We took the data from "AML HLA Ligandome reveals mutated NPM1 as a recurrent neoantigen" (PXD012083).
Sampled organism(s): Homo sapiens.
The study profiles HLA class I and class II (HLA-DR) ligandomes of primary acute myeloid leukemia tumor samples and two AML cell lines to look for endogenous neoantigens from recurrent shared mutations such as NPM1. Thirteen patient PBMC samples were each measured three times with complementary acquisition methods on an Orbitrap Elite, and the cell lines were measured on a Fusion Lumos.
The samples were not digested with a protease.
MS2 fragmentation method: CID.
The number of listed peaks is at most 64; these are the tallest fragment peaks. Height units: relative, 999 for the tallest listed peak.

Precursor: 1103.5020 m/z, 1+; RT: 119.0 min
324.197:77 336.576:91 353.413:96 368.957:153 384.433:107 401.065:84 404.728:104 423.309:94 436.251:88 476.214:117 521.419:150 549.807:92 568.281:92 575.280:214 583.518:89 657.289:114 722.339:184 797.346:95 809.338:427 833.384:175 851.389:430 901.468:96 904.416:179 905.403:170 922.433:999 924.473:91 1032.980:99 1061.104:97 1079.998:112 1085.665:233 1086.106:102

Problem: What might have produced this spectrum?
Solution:
* FIDAQFEAY, probability 0.99

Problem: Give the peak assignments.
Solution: {"y5": 657.289, "b5": 575.280, "b6": 722.339, "b7": 851.389, "b8": 922.433, "b7-H2O": 833.384, "b8-H2O": 904.416, "b8-NH3": 905.403, "int AQFE": 476.214}